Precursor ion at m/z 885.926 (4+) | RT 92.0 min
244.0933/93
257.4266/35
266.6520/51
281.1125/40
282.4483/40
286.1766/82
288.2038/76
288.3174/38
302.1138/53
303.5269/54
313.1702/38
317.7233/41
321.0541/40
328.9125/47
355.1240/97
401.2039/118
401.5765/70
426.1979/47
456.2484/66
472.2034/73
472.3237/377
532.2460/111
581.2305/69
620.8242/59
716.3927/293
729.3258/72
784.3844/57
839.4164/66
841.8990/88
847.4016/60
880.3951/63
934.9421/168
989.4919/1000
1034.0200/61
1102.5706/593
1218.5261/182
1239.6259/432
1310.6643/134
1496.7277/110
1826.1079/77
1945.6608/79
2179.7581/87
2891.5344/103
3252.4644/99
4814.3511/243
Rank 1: SVVDMSQVEQDVEILWDAGEAHLGTDEDAIIR (0.90)
Modified residues: none | Formula: C151H238N40O56S | Theoretical neutral mass: 3539.6726 Da | Share of listed intensity explained: 70% | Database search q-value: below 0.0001 | Organism: Schistosoma mansoni
Assigned peaks:
989.4919	y9
1102.5706	y10
1239.6259	y11
472.3237	y4
716.3927	y6
1218.5261	b11
934.9421	y17^2
1310.6643	y12
401.2039	b4
532.2460	b5
1496.7277	y14
244.0933	int(QD)
841.8990	y16^2
286.1766	b3
288.2038	y2
472.2034	int(VEQD)
729.3258	b7-H2O
784.3844	y15^2
302.1138	int(WD)

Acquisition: Taxonomy: Schistosoma mansoni. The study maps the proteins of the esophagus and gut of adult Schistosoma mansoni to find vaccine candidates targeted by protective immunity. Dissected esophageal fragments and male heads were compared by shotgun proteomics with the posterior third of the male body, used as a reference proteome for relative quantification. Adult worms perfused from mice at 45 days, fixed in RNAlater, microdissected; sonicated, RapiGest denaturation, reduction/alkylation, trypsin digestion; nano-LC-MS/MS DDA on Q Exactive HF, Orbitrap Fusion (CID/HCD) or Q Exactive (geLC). Sample conditions: material: esophageal fragment; time: adult, 45 days after mouse infection. The enzyme used for digestion was trypsin.